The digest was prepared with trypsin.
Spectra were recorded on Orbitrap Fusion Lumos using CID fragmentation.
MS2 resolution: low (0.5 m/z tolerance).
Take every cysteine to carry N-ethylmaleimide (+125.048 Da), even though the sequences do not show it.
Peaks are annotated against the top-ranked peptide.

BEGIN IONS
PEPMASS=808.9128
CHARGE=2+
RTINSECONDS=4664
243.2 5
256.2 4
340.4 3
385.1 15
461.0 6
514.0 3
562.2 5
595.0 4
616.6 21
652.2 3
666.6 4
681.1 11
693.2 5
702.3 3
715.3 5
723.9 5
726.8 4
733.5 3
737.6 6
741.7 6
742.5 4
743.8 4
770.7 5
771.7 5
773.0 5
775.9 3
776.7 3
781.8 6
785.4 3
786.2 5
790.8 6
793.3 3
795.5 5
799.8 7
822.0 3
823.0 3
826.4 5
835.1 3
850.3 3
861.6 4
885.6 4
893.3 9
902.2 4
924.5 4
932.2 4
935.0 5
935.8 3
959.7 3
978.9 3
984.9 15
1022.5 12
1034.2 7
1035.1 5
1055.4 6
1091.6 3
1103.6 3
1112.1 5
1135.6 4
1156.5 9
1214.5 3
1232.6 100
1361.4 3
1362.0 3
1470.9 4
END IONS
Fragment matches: 1232.6: y11 | 616.6: y11++ | 385.1: b4 | 1022.5: y9 | 681.1: y12++ | 893.3: y8 | 1156.5: b11 | 799.8: prec-H2O++ | 461.0: y4 | 1055.4: b10 | 693.2: y6 | 562.2: y5 | 924.5: b9 | 256.2: b3 | 1135.6: y10 | 1214.5: y11-H2O
Shortlist:
1. AALEPIEAEMTSLNK (99%)
Modified residues: none
Chemical formula: C69H117N17O25S
Calculated mass: 1615.8127 Da
Mass error: -1.0 ppm
Share of listed intensity explained: 52%
Cleavages seen: 8 of 14
Neutral mass: 1615.811 Da
Stretches of unproven order: A1-L3, A8-E9, S12-K15